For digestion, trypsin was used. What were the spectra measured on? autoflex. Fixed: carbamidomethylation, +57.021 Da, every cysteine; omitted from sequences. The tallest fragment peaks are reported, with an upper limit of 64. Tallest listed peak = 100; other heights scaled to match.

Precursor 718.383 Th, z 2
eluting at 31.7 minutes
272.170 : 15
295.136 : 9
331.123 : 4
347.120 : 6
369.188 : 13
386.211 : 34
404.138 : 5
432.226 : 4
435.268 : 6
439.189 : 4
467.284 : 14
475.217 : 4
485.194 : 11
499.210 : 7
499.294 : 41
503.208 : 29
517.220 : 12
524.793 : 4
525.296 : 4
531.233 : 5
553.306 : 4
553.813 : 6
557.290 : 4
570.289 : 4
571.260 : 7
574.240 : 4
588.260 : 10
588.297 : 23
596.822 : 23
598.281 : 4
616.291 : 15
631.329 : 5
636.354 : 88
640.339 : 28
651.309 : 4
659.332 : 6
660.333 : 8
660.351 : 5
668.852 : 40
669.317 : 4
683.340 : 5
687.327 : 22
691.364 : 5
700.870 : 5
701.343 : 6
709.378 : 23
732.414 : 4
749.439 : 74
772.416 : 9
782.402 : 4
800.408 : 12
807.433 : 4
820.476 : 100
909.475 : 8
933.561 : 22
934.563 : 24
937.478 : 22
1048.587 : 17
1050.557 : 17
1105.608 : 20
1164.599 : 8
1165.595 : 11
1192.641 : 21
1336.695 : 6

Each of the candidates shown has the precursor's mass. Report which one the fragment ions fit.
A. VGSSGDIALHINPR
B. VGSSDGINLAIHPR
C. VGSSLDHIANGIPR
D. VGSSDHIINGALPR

A, VGSSGDIALHINPR.

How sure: 99%
Peak annotations: 272.170 (y2) | 386.211 (y3) | 499.294 (y4) | 636.354 (y5) | 749.439 (y6) | 820.476 (y7) | 933.561 (y8) | 467.284 (y8²⁺) | 1048.587 (y9) | 524.793 (y9²⁺) | 1105.608 (y10) | 553.306 (y10²⁺) | 1192.641 (y11) | 596.822 (y11²⁺) | 640.339 (y12²⁺) | 1336.695 (y13) | 668.852 (y13²⁺) | 503.208 (b6) | 616.291 (b7) | 687.327 (b8) | 800.408 (b9) | 937.478 (b10) | 1050.557 (b11) | 1164.599 (b12) | 631.329 (b13²⁺) | 369.188 (y3-NH3) | 732.414 (y6-NH3) | 660.333 (y13-NH3²⁺) | 485.194 (b6-H2O) | 598.281 (b7-H2O) | 669.317 (b8-H2O) | 782.402 (b9-H2O) | 475.217 (a6) | 588.297 (a7) | 659.332 (a8) | 772.416 (a9) | 909.475 (a10) | 709.378 (prec-H2O²⁺) | 347.120 (int(SSGD)) | 435.268 (int(IALH)) | 525.296 (y9²⁺ 13C) | 934.563 (y8 13C) | 1165.595 (b12 13C)